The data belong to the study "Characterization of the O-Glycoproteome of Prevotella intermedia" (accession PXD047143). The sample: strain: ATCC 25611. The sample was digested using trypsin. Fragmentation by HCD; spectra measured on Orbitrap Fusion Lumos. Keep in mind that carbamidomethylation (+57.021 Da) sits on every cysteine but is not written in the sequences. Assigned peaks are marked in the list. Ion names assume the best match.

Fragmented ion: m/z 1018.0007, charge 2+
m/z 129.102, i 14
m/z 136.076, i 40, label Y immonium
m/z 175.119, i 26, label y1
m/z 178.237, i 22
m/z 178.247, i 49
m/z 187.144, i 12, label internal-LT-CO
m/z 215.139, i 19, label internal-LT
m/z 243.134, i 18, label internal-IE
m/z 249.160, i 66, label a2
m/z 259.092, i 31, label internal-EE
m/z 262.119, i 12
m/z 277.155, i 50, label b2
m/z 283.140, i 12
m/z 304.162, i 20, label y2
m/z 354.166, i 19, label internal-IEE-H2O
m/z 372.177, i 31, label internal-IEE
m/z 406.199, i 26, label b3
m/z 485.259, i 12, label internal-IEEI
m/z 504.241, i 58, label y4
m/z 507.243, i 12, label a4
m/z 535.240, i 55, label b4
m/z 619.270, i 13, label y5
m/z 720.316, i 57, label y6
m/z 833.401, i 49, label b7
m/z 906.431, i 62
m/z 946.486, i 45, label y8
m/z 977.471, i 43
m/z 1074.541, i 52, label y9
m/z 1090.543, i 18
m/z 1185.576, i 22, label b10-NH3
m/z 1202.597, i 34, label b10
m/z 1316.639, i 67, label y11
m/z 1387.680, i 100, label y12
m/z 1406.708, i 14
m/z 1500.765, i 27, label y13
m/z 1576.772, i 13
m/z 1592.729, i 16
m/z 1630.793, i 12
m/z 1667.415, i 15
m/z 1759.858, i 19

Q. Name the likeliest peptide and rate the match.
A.
* YIEEIANQQLLTDAEER - 0.99

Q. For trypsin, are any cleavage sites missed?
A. Missed cleavages: none.

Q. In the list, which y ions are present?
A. y1, y2, y4, y5, y6, y8, y9, y11, y12 and y13.

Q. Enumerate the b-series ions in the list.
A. b2, b3, b4, b7 and b10.

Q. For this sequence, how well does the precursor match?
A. Referenced to the computed m/z of 1018.0026, the error is -1.8 ppm.